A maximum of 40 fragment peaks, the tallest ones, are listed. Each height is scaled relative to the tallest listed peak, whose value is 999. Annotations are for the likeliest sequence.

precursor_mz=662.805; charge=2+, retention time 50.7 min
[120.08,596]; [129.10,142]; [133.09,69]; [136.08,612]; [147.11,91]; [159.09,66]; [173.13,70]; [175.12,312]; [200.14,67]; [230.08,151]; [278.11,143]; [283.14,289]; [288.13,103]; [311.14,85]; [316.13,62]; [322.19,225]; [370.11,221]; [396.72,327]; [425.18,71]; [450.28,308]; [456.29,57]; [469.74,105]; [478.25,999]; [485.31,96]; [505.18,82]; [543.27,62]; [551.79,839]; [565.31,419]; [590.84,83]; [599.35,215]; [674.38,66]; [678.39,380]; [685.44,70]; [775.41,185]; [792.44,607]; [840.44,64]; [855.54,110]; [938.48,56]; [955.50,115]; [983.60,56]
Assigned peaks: 120.08 [imm F], 136.08 [imm Y], 175.12 [y1], 278.11 [YN internal], 283.14 [FY-28 internal], 311.14 [FY internal], 322.19 [y2], 370.11 [b3], 396.72 [y6^2+], 425.18 [FYN internal], 450.28 [y3], 469.74 [y7-17^2+], 478.25 [y7^2+], 543.27 [y8-17^2+], 551.79 [y8^2+], 565.31 [y4], 678.39 [y5], 775.41 [y6-17], 792.44 [y6], 938.48 [y7-17], 955.50 [y7]
Peptide candidates:
1. AC[Trioxidation]FYNLDKFR 90%
Modified residues: trioxidation on C2
Monoisotopic mass: 1323.5918 Da
Share of listed intensity explained: 80%
Cleavages seen: 8 of 9
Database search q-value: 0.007
Source protein: Splicing factor 45 (RBM17, Q96I25)
Position in protein: 384-393
Observed mass: 1323.595 Da
Residues whose order the peaks leave open: A1-C2

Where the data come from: In terms of species, the sample is from Homo sapiens. The protease used was trypsin. Fragmentation was carried out by HCD, with Q Exactive HF as the instrument.